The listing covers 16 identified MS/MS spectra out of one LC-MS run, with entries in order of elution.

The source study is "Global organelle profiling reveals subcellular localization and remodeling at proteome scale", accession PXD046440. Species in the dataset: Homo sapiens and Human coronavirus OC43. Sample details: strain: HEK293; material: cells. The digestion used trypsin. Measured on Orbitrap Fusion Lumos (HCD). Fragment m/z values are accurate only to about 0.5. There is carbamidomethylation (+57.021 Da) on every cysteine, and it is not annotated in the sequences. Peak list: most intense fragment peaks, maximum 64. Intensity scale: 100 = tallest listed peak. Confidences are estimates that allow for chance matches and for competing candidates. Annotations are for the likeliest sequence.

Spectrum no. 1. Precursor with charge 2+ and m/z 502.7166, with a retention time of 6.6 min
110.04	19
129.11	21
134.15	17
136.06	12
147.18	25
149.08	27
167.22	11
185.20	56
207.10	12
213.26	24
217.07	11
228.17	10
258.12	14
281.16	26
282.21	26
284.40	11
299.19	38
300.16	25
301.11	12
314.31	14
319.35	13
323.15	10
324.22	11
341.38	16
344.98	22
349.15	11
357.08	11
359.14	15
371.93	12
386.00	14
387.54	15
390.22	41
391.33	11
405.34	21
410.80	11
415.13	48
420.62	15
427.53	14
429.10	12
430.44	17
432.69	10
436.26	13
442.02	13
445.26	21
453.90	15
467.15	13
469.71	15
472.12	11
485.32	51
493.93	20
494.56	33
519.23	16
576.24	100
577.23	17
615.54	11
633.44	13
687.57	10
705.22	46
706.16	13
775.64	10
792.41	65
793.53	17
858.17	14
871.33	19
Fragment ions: 185.20 a2; 213.26 b2; 300.16 b3; 390.22 y4; 391.33 y4 isotope; 429.10 b4; 445.26 y9^2; 493.93 precursor-H2O^2; 494.56 precursor-NH3^2; 519.23 y5; 576.24 y6; 577.23 y6 isotope; 705.22 y7; 706.16 y7 isotope; 792.41 y8; 793.53 y8 isotope
Best candidate: DPSEGEASGR
Confidence: 99%
Other candidates: none
PTMs: none | Chemical formula: C38H61N13O19 | Mass error: -2.0 ppm | Matched intensity: 39% | Backbone bonds with an ion: 6 of 9 | Source protein: Serine/threonine-protein kinase MARK1 (MARK1, Q9P0L2) | Location: 664-673 | Observed mass: 1003.419 Da | Order not fixed by the main ion series: A7-R10

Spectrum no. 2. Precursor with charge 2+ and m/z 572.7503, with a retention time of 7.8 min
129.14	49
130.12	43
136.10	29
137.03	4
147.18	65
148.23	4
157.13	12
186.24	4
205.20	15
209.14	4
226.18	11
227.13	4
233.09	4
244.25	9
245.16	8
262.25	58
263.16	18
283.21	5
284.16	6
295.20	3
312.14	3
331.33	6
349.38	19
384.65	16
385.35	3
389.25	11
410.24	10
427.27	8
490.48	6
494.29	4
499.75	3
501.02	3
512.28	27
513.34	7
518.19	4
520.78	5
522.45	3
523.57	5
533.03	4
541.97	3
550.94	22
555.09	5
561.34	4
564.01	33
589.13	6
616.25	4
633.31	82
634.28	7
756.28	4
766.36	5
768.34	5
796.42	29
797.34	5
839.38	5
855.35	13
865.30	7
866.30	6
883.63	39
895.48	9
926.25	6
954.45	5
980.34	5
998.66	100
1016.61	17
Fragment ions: 129.14 y1-H2O; 136.10 imm Y; 147.18 y1; 205.20 a2; 233.09 b2; 244.25 y2-H2O; 262.25 y2; 331.33 y3-H2O; 349.38 y3; 389.25 b3; 494.29 y4-H2O; 512.28 y4; 513.34 y4 isotope; 518.19 b4; 522.45 y8^2; 564.01 precursor-H2O^2; 616.25 b5-NH3; 633.31 b5; 634.28 b5 isotope; 796.42 b6; 797.34 b6 isotope; 883.63 b7; 895.48 y7-NH3; 998.66 b8
Best candidate: TMREDYSDK
Confidence: 99%
Other candidates: none
PTMs: none | Chemical formula: C46H73N13O19S | Mass error: -0.5 ppm | Matched intensity: 67% | Backbone bonds with an ion: 8 of 8 | Observed mass: 1143.486 Da | Order not fixed by the main ion series: none

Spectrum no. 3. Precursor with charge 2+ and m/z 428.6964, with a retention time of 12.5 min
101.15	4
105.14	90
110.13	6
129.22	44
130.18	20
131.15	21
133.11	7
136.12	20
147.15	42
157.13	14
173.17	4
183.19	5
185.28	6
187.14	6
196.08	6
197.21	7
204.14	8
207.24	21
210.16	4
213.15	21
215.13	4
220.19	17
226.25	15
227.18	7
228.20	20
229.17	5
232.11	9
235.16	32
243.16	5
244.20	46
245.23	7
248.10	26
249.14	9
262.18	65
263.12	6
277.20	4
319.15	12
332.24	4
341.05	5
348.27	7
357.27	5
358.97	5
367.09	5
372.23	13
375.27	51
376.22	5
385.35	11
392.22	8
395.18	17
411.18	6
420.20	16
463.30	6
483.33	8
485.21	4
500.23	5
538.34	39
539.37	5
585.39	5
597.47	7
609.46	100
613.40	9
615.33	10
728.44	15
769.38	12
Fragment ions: 129.22 y1-H2O; 136.12 imm Y; 147.15 y1; 220.19 a2; 244.20 y2-H2O; 248.10 b2; 262.18 y2; 319.15 b3; 357.27 y3-H2O; 375.27 y3; 376.22 y3 isotope; 385.35 y6^2; 538.34 y4; 539.37 y4 isotope; 609.46 y5; 769.38 y6
Best candidate: SCAYLDK
Confidence: 99%
Other candidates: none
PTMs: only the fixed ones | Chemical formula: C36H57N9O13S | Mass error: -1.6 ppm | Matched intensity: 49% | Backbone bonds with an ion: 6 of 6 | Source protein: RING-type E3 ubiquitin-protein ligase PPIL2 (PPIL2, Q13356) | Location: 386-392 | Observed mass: 855.378 Da | Order not fixed by the main ion series: none

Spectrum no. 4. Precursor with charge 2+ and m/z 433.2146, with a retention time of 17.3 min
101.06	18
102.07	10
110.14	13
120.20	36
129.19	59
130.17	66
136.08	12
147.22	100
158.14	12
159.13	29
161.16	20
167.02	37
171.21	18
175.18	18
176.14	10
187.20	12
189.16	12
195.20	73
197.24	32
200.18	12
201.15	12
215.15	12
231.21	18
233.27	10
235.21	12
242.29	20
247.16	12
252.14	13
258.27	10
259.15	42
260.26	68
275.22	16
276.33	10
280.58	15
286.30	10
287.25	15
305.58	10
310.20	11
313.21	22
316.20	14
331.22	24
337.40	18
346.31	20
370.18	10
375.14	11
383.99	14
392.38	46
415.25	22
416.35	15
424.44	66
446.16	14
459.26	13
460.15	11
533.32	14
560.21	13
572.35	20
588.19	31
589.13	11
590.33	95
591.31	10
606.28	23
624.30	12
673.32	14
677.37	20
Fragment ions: 101.06 a1; 129.19 y1-H2O; 147.22 y1; 159.13 imm W; 242.29 y2-H2O; 259.15 b2-NH3; 260.26 y2; 316.20 b3-NH3; 424.44 precursor-H2O^2; 446.16 y3; 533.32 y4; 588.19 b5-H2O; 589.13 b5-H2O isotope; 590.33 y5; 591.31 y5 isotope; 606.28 b5
Best candidate: QM[Oxidation]GSWLK
Confidence: 99%
Other candidates: none
PTMs: oxidation on M2 | Chemical formula: C38H60N10O11S | Mass error: -2.0 ppm | Matched intensity: 41% | Backbone bonds with an ion: 5 of 6 | Source protein: Plasma alpha-L-fucosidase (FUCA2, Q9BTY2) | Location: 355-361 | Observed mass: 864.415 Da | Order not fixed by the main ion series: Q1-M2

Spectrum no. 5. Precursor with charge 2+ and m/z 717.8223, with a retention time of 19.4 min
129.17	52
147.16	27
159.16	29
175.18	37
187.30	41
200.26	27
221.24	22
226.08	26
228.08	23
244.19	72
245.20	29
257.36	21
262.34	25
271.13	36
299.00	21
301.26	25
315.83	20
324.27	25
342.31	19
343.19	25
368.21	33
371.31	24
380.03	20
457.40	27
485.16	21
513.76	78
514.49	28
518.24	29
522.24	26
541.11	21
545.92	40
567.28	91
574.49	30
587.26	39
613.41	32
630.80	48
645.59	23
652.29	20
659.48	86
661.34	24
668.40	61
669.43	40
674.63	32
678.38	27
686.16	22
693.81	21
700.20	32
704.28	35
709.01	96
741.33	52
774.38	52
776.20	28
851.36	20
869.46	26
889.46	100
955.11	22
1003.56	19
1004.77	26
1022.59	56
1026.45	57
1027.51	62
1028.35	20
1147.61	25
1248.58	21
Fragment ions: 147.16 a2; 175.18 y1 or b2; 244.19 b3-H2O or y2-H2O; 262.34 y2 or b3; 457.40 b8^2; 513.76 y8^2; 518.24 a5; 522.24 y4; 587.26 y9^2 or b10^2; 630.80 y10^2 or b11^2; 659.48 y5; 661.34 b6; 674.63 y11^2; 709.01 precursor-H2O^2; 774.38 y6; 776.20 b7; 889.46 y7; 1026.45 y8
Best candidate: SSSFHDDHFLSR
Confidence: 99%
Other candidates: none
PTMs: none | Chemical formula: C62H87N19O21 | Mass error: -1.6 ppm | Matched intensity: 38% | Backbone bonds with an ion: 6 of 11 | Source protein: Centrosomal protein of 112 kDa (CEP112, Q8N8E3) | Location: 240-251 | Observed mass: 1433.630 Da | Order not fixed by the main ion series: S2-F4, F9-R12

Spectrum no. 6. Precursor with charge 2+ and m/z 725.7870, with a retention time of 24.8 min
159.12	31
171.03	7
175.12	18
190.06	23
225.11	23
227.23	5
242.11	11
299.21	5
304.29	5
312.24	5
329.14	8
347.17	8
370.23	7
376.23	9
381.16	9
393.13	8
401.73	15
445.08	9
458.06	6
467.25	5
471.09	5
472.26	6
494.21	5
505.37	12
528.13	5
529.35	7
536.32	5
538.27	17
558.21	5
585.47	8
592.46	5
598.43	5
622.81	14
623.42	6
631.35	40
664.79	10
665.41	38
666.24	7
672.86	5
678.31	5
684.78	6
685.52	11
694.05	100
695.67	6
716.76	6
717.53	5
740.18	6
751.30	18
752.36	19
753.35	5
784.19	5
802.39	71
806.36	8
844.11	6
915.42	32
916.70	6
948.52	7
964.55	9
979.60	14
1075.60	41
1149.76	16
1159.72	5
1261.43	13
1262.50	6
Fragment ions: 159.12 imm W; 175.12 y1; 190.06 b1; 304.29 y2; 376.23 b2; 401.73 y6^2; 505.37 y4; 536.32 b3; 538.27 y8^2; 631.35 y9^2 or b4-H2O; 665.41 y5; 666.24 y5 isotope; 716.76 precursor-H2O^2; 784.19 y6-H2O; 802.39 y6; 915.42 y7; 1075.60 y8; 1261.43 y9; 1262.50 y9 isotope
Best candidate: [Acetyl]-M[Oxidation]WCLHCNSER
Confidence: 99%
Other candidates: none
PTMs: acetylation on the N-terminus and oxidation on M1 | Chemical formula: C58H87N19O19S3 | Mass error: +0.5 ppm | Matched intensity: 46% | Backbone bonds with an ion: 8 of 9 | Source protein: IQ motif and SEC7 domain-containing protein 1 (IQSEC1, Q6DN90) | Location: 1-10 | Observed mass: 1449.559 Da | Order not fixed by the main ion series: N7-S8

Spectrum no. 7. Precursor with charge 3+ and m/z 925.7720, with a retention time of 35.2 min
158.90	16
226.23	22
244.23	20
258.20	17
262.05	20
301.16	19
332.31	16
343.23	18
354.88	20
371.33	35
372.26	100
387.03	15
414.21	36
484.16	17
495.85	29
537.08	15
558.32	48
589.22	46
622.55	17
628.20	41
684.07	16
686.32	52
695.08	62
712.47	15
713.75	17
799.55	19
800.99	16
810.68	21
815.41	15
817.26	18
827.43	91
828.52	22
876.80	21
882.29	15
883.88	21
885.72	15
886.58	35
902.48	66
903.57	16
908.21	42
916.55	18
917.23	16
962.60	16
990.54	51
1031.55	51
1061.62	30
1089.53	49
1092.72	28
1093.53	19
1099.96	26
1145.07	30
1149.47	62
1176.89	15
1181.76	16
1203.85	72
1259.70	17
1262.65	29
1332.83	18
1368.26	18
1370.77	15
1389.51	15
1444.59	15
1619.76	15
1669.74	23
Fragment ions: 258.20 b2; 343.23 a3; 371.33 b3; 372.26 y3; 414.21 b7^2; 495.85 b8^2; 558.32 y4; 686.32 y5; 695.08 b12^2; 827.43 b7; 828.52 b7 isotope; 902.48 y7; 903.57 y7 isotope; 990.54 b8; 1031.55 y8; 1061.62 a9; 1089.53 b9; 1259.70 y21^2; 1444.59 y12; 1669.74 y14-NH3
Best candidate: RTLPCQAYVNQGENLETDQWPQK
Confidence: 98%
Other candidates: none
PTMs: only the fixed ones | Chemical formula: C119H183N35O40S | Mass error: -5.1 ppm | Matched intensity: 45% | Backbone bonds with an ion: 12 of 22 | Source protein: Prostate tumor-overexpressed gene 1 protein (PTOV1, Q86YD1) | Location: 117-139 | Observed mass: 2774.294 Da | Order not fixed by the main ion series: R1-T2, P4-A7, N10-Q11, E13-L15, T17-D18, P21-K23

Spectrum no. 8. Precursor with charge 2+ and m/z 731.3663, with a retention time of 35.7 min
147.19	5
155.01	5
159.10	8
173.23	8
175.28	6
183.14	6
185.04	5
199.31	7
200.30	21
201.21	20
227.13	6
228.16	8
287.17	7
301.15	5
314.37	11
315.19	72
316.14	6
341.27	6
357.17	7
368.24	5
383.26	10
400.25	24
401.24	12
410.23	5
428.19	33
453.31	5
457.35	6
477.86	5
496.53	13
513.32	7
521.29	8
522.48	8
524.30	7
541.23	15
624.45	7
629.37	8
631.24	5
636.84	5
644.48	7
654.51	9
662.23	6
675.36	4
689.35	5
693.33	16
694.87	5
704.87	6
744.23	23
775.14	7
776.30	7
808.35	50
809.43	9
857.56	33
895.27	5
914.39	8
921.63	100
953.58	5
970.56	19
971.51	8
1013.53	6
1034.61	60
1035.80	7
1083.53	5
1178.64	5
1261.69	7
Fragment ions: 147.19 y1; 173.23 a2; 183.14 b2-H2O; 287.17 a3; 315.19 b3; 357.17 y3-NH3; 400.25 a4; 410.23 b4-H2O; 428.19 b4; 513.32 a5; 521.29 y4; 524.30 b5-NH3; 541.23 b5; 654.51 b6; 675.36 y6-H2O; 693.33 y6; 808.35 y7; 921.63 y8; 1034.61 y9; 1035.80 y9 isotope; 1261.69 y11
Best candidate: AENLLLDGDM[Oxidation]NIK
Confidence: 99%
Other candidates: none
PTMs: oxidation on M10 | Chemical formula: C61H104N16O23S | Mass error: -0.0 ppm | Matched intensity: 55% | Backbone bonds with an ion: 8 of 12 | Source protein: Serine/threonine-protein kinase MARK1 (MARK1, Q9P0L2) | Location: 185-197 | Observed mass: 1460.718 Da | Order not fixed by the main ion series: A1-E2, G8-D9, M10-I12

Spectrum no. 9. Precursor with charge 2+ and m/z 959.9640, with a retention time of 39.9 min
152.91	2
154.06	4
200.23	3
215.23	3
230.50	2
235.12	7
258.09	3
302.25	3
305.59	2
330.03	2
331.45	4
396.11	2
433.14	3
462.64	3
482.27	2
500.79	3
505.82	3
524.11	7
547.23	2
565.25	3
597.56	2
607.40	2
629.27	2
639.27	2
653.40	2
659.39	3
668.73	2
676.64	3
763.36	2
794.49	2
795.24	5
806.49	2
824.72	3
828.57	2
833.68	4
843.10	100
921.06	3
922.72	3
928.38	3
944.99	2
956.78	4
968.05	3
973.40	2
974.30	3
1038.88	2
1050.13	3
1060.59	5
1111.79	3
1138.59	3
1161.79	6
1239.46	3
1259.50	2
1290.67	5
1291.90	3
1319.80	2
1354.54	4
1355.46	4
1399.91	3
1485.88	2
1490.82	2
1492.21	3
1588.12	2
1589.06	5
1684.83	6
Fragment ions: 200.23 y2-H2O; 235.12 b2; 331.45 y3; 547.23 y5; 629.27 b6; 763.36 y7; 794.49 y15^2; 843.10 y16^2; 928.38 b9-H2O; 1060.59 y10; 1138.59 b11-H2O; 1161.79 y11; 1290.67 y12; 1354.54 b13-H2O; 1355.46 b13-H2O isotope; 1490.82 y14
Best candidate: SM[Oxidation]PPSLETSPITDTDLAK
Confidence: 99%
Other candidates: none
PTMs: oxidation on M2 | Chemical formula: C81H135N19O32S | Mass error: -5.6 ppm | Matched intensity: 52% | Backbone bonds with an ion: 9 of 17 | Source protein: E3 ubiquitin-protein ligase MYCBP2 (MYCBP2, O75592) | Location: 3452-3469 | Observed mass: 1917.913 Da | Order not fixed by the main ion series: S1-M2, S5-L6, S9-I11, T12-D13, T14-D15, L16-K18

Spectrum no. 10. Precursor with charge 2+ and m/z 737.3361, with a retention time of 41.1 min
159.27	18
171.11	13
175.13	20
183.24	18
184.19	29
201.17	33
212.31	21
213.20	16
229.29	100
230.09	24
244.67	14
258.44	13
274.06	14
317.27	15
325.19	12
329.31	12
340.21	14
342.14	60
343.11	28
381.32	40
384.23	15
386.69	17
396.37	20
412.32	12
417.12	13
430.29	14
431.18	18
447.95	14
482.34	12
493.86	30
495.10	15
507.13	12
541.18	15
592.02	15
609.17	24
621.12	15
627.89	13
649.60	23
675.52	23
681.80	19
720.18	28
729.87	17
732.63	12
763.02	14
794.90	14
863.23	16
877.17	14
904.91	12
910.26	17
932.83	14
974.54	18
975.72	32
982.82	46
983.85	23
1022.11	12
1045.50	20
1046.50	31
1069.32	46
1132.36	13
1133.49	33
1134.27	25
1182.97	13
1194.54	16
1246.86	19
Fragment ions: 201.17 a2; 229.29 b2; 325.19 b3-NH3; 342.14 b3; 381.32 y3; 412.32 b4-NH3; 482.34 b5-H2O; 609.17 y5; 974.54 y8; 1045.50 y9; 1132.36 y10
Best candidate: NNLSASMFDLSM[Oxidation]K
Confidence: 99%
Other candidates: none
PTMs: oxidation on M12 | Chemical formula: C61H100N16O22S2 | Mass error: -4.3 ppm | Matched intensity: 25% | Backbone bonds with an ion: 6 of 12 | Source protein: Rab11 family-interacting protein 5 (RAB11FIP5, Q9BXF6) | Location: 171-183 | Observed mass: 1472.658 Da | Order not fixed by the main ion series: S6-F8, D9-L10, S11-K13

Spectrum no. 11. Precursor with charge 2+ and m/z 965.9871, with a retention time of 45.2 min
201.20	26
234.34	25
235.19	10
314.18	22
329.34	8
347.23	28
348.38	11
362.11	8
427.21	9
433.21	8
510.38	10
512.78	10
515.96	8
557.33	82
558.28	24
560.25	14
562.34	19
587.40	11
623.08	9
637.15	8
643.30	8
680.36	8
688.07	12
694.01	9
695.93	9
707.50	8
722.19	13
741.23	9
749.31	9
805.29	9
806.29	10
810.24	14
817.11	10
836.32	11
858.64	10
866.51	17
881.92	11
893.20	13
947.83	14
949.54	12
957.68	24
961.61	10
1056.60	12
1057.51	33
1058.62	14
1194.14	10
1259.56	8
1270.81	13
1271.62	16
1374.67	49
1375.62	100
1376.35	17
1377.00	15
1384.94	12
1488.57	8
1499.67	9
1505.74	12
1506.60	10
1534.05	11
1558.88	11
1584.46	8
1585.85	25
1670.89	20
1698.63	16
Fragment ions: 201.20 b2; 314.18 b3; 347.23 y3; 427.21 b4; 557.33 y5; 558.28 b5; 1259.56 b11; 1374.67 b12
Best candidate: AELIMDDDRTVDPLLSK
Confidence: 99%
Other candidates: none
PTMs: none | Chemical formula: C82H139N21O30S | Mass error: -6.3 ppm | Matched intensity: 24% | Backbone bonds with an ion: 7 of 16 | Source protein: Microtubule-associated protein 9 (MAP9, Q49MG5) | Location: 319-335 | Observed mass: 1929.960 Da | Order not fixed by the main ion series: A1-E2, D6-V11, P13-L14, L15-K17

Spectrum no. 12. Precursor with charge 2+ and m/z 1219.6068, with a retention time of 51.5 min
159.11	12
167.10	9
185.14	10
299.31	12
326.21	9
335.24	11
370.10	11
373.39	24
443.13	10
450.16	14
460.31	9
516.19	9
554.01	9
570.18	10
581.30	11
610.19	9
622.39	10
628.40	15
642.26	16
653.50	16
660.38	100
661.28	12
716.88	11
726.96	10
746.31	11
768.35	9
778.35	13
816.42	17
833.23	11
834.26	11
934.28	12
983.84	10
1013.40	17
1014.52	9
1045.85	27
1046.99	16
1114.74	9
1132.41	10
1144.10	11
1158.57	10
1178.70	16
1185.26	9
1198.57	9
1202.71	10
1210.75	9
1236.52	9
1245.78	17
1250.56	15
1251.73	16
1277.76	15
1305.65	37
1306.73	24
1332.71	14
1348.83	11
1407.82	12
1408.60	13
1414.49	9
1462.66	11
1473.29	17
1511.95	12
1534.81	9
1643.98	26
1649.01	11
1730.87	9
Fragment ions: 335.24 y3 or a3; 443.13 b4-NH3; 450.16 y4; 460.31 b4; 660.38 y6; 661.28 y6 isotope; 778.35 b7-NH3; 816.42 y8; 1158.57 y11; 1210.75 precursor-H2O^2; 1245.78 y12; 1332.71 y13; 1643.98 y16; 1730.87 y17
Best candidate: QFSPTM[Oxidation]SPTLSSITQGVPLDTSK
Confidence: 99%
Other candidates: none
PTMs: oxidation on M6 | Chemical formula: C105H172N26O38S | Mass error: -2.3 ppm | Matched intensity: 30% | Backbone bonds with an ion: 9 of 22 | Source protein: CREB-regulated transcription coactivator 2 (CRTC2, Q53ET0) | Location: 454-476 | Observed mass: 2437.199 Da | Order not fixed by the main ion series: Q1-P4, T5-M6, P8-L10, I13-Q15, G16-V17, P18-L19, D20-K23

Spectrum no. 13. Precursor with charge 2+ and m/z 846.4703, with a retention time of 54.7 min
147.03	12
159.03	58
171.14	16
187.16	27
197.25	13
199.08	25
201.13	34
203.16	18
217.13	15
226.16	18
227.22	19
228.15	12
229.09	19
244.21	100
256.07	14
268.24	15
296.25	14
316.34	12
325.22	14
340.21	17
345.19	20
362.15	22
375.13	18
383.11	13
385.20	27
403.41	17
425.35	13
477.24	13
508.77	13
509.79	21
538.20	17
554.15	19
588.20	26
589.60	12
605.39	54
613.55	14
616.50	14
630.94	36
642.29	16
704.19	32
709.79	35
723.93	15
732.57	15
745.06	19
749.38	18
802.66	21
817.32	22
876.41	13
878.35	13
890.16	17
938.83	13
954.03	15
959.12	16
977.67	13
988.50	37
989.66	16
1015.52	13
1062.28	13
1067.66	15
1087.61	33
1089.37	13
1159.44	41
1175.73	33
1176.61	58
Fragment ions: 147.03 y1; 201.13 a2; 226.16 y2-H2O; 229.09 b2; 244.21 y2; 345.19 y3; 383.11 b4; 605.39 y5; 704.19 y12^2 or y6; 732.57 y13^2; 817.32 y7; 988.50 b9; 989.66 b9 isotope; 1067.66 y9; 1087.61 b10
Best candidate: DLGPLEIHLVPYTPK
Confidence: 99%
Other candidates: none
PTMs: none | Chemical formula: C80H126N18O22 | Mass error: -2.0 ppm | Matched intensity: 31% | Backbone bonds with an ion: 9 of 14 | Source protein: FYVE, RhoGEF and PH domain-containing protein 6 (FGD6, Q6ZV73) | Location: 297-311 | Observed mass: 1690.926 Da | Order not fixed by the main ion series: D1-L2, G3-P4, L5-E6, I7-H8, P11-Y12

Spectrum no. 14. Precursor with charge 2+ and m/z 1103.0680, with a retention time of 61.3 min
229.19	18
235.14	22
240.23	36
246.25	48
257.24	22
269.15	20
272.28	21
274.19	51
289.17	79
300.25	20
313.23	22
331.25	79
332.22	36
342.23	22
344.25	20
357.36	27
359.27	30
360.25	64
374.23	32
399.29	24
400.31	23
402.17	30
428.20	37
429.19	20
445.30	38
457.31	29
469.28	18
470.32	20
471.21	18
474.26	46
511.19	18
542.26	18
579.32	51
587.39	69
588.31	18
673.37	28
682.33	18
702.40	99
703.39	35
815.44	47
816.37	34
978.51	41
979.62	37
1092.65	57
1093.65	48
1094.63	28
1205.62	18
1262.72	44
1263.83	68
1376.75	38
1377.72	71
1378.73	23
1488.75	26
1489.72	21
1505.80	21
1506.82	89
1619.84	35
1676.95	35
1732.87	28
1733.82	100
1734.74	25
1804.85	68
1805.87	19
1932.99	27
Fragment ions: 229.19 y2-NH3; 246.25 y2; 274.19 b2; 313.23 b3-H2O; 331.25 b3; 342.23 y3-NH3; 359.27 y3; 374.23 a4; 402.17 b4; 457.31 y4-NH3; 474.26 y4; 587.39 y5; 588.31 y5 isotope; 682.33 b8-H2O; 702.40 y6; 703.39 y6 isotope; 815.44 y7; 978.51 y8; 1092.65 y9; 1093.65 y9 isotope; 1205.62 y10; 1262.72 y11; 1376.75 y12; 1488.75 y13-NH3; 1489.72 y13-NH3 isotope; 1505.80 y13; 1732.87 y16
Best candidate: LCGAAGGLENGLNYIDLDLVK
Confidence: 99%
Other candidates: none
PTMs: only the fixed ones | Chemical formula: C96H157N25O32S | Mass error: +3.0 ppm | Matched intensity: 43% | Backbone bonds with an ion: 16 of 20 | Source protein: Insulin receptor substrate 1 (IRS1, P35568) | Location: 1166-1186 | Observed mass: 2204.121 Da | Order not fixed by the main ion series: L1-C2, G6-L8, V20-K21

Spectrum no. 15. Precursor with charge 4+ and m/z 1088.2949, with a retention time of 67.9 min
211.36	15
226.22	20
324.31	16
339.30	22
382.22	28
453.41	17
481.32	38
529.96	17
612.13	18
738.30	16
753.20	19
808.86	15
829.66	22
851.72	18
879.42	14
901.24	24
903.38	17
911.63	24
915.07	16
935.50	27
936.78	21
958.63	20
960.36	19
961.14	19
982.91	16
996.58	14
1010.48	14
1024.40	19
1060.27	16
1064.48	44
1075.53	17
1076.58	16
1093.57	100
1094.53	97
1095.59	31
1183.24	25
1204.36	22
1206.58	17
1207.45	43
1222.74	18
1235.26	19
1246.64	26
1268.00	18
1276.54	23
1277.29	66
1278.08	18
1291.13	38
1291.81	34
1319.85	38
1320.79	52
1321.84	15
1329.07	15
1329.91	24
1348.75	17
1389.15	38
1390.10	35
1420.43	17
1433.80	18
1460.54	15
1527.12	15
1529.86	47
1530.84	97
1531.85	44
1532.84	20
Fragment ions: 226.22 a3 or y3^2; 339.30 a4; 481.32 b5; 529.96 b10^2; 829.66 y14^2; 911.63 b9; 996.58 y8; 1075.53 y9-H2O; 1093.57 y9; 1206.58 y10; 1246.64 b22^2; 1276.54 y22^2; 1291.13 y33^3; 1319.85 y23^2 or y11; 1329.07 y34^3; 1529.86 y13
Best candidate: VPGINPSFVFLQLYHSPFFGDESNKPILLPNESQSFER
Confidence: 90%
Other candidates: none
PTMs: none | Chemical formula: C203H297N49O58 | Mass error: -6.7 ppm | Matched intensity: 28% | Backbone bonds with an ion: 11 of 37 | Source protein: Tuberin (TSC2, P49815) | Location: 1492-1529 | Observed mass: 4349.150 Da | Order not fixed by the main ion series: V1-I4, P6-V9, L11-S16, P17-E22, S23-N24, P26-L28, N31-R38

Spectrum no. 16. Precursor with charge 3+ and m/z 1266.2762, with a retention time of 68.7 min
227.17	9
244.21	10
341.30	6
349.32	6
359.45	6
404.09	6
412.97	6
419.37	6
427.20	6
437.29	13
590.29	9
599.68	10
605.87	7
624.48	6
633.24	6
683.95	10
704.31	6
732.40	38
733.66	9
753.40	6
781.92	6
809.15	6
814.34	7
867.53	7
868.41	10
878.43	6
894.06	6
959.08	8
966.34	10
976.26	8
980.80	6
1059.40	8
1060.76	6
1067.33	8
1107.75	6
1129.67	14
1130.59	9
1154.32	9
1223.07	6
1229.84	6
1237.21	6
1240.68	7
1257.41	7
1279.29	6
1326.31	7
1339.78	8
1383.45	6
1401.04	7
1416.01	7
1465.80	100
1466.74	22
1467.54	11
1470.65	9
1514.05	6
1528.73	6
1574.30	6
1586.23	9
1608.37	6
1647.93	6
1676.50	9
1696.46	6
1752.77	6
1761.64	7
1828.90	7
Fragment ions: 244.21 y2-H2O; 349.32 y3; 437.29 b3; 633.24 b5; 732.40 b6; 733.66 y14^2; 753.40 y7; 867.53 y8; 868.41 y17-NH3^2 or y17-H2O^2; 966.34 b16^2; 1059.40 b9; 1067.33 y10; 1465.80 y14 or b26^2; 1528.73 b13; 1647.93 y16-H2O; 1752.77 y17
Best candidate: HLWPVVPDDVEQLCNELSSIPSTLSLNSESTSSR
Confidence: 90%
Other candidates: none
PTMs: only the fixed ones | Chemical formula: C162H258N44O59S | Mass error: -5.1 ppm | Matched intensity: 41% | Backbone bonds with an ion: 12 of 33 | Source protein: Rapamycin-insensitive companion of mTOR (RICTOR, Q6R327) | Location: 999-1032 | Observed mass: 3795.807 Da | Order not fixed by the main ion series: H1-W3, P4-V5, P7-D9, V10-L13, C14-E16, S18-I20, P21-L24, S25-L26, S28-T31, S32-R34